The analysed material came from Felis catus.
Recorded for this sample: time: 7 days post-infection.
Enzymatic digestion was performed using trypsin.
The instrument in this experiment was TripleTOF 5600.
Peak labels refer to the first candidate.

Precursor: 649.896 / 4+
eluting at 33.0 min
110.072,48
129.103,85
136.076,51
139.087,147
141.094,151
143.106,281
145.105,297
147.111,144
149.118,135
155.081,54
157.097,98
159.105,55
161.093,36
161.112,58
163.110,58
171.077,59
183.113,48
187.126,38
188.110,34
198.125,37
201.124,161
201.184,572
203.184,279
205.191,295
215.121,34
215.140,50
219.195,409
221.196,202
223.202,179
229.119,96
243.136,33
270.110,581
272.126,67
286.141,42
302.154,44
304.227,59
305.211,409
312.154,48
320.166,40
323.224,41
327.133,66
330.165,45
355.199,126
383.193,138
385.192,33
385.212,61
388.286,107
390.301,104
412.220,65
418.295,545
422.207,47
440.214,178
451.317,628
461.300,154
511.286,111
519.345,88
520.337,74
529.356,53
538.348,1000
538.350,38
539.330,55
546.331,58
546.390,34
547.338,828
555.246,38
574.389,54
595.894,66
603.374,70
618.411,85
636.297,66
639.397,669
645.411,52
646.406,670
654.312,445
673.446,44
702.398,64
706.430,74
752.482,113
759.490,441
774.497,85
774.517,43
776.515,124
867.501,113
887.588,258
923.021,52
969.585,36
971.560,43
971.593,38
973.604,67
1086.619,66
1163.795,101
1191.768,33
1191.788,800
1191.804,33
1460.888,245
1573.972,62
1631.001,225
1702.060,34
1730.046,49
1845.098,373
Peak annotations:
- y1 +K[iTRAQ8plex], 451.317
- y2 +S, 538.350
- y3 +T, 639.397
- y4 +L, 752.482
- y5 +D, 867.501
- b1 +[iTRAQ8plex]-I, 418.295
- b2 +E, 547.338
- b3 +V, 646.406
- b4 +I, 759.490
- b5 +K[iTRAQ8plex], 1191.788
- b8 +PGD, 1460.888
- b9 +L, 1573.972
- b10 +G, 1631.001
- b11 +V, 1730.046
- b12 +D, 1845.098
- y2-H2O, 520.337
- a1, 390.301
- a2, 519.345
- a3, 618.411
- a5, 1163.795
- a11, 1702.060
- int(PGD), 270.110
- int(GVD), 272.126
- int(GDL), 286.141
- int(DLT-H2O), 312.154
- int(DLT), 330.165
- int(PGDL), 383.193
- int(PGDLG), 440.214
- int(EVIK[iTRAQ8plex]), 774.497
- tag ion, 305.211
Suggested sequence: [iTRAQ8plex]-IEVIK[iTRAQ8plex]PGDLGVDLTSK[iTRAQ8plex] - 99%
Calculated monoisotopic mass: 2595.5615 Da
Matched intensity: 49%
Precursor neutral mass: 2595.555 Da